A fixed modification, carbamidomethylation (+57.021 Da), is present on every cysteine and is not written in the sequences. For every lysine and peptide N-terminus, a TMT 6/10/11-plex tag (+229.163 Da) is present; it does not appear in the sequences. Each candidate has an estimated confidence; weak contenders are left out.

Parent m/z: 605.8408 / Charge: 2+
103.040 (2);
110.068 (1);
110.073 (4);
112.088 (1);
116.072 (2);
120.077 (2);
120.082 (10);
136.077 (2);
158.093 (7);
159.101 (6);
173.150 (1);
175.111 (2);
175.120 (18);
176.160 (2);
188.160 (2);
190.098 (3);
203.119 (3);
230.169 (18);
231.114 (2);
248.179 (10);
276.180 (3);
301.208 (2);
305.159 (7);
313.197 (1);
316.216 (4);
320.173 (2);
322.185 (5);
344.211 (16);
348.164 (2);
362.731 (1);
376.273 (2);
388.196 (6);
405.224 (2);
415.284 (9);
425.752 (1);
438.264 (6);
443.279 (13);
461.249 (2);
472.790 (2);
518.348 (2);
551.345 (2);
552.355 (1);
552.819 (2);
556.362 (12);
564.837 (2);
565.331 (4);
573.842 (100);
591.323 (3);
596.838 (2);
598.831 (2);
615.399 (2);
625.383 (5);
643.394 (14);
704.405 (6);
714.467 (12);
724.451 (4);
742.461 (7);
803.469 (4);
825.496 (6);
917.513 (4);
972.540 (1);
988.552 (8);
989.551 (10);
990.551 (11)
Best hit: NVLSVM(ox)FR, probability 99%
Formula: C51[13C]4H92N13[15N]O14S; Monoisotopic mass: 1209.6743 Da; Precursor mass error: -6.0 ppm; Share of listed intensity explained: 69%; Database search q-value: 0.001; Order taken from the database: none
Peaks accounted for: 120.082 (imm. F), 158.093 (y1-NH3), 175.120 (y1), 230.169 (whole tag), 305.159 (y2-NH3), 316.216 (a1), 322.185 (y2), 344.211 (b1), 405.224 (y3-CH4SO), 415.284 (a2), 443.279 (b2), 556.362 (b3), 573.842 (parent-CH4SO++), 591.323 (y5-CH4SO), 596.838 (parent-H2O++), 615.399 (a4), 625.383 (b4-H2O), 643.394 (b4), 704.405 (y6-CH4SO), 714.467 (a5), 724.451 (b5-H2O), 742.461 (b5), 803.469 (y7-CH4SO), 825.496 (b6-CH4SO)

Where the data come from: Species sampled: Mus musculus. The digest was prepared with trypsin. MS instrument: Q Exactive Plus | fragmentation: HCD.